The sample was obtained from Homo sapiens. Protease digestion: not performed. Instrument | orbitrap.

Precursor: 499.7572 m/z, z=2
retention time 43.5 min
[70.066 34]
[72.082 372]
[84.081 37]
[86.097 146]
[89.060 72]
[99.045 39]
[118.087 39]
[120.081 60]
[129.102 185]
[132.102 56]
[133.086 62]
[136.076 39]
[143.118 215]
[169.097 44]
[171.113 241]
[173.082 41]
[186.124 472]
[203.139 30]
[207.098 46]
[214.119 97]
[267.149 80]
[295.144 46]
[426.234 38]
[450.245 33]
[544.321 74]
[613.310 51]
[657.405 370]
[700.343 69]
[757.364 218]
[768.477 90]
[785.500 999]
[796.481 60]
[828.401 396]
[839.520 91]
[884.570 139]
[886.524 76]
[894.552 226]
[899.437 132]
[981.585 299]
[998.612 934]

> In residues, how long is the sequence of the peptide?
Length: 9 residues.

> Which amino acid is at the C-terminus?
Phenylalanine, F.

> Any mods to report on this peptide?
Modifications to report: none.

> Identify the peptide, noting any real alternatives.
VAAGSYQRF (near certain, 99%)

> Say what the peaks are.
V immonium 72.082; F immonium 120.081; Y immonium 136.076; a2 143.118; b2 171.113; y3 450.245; y4 613.310; y5 700.343; y6 757.364; y7 828.401; y8 899.437
Probably co-isolated: NVKLRANAL, 2+, precursor 499.81. Ions: y1 132.102; y2 203.139; b2 214.119; y5 544.321; y6 657.405; y7 785.500; b7 796.481; y8 884.570